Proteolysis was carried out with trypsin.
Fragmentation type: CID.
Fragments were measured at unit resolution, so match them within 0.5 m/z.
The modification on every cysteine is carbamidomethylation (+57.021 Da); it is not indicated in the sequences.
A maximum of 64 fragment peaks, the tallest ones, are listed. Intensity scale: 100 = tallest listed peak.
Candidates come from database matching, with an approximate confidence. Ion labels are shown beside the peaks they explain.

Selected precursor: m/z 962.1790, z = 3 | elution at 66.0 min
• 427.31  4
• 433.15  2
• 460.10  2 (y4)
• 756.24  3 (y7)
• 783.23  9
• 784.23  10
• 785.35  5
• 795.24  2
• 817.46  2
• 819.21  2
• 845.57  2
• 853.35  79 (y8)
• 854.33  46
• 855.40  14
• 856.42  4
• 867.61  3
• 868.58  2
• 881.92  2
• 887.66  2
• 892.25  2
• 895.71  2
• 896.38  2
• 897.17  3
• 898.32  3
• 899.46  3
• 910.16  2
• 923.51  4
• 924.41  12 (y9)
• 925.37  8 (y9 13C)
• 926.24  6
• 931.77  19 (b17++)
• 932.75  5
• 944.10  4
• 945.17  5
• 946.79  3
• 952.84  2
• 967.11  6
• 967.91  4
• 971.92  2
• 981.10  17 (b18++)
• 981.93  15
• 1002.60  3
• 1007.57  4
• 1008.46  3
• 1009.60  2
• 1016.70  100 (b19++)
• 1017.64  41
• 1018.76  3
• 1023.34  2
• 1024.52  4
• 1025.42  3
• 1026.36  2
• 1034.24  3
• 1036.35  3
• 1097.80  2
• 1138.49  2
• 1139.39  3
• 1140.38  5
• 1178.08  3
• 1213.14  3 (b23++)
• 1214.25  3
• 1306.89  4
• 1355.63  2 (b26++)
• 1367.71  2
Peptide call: AAVAWEPNKPLVIEDVEVAPPQAGEVR
P(correct): 90%
Not ruled out: n/a
Monoisotopic mass: 2883.5131 Da | Backbone bonds with an ion: 6 of 26 | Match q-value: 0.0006 | Observed mass: 2883.515 Da | Stretches of unproven order: A1-E17, P21-A23, G24-V26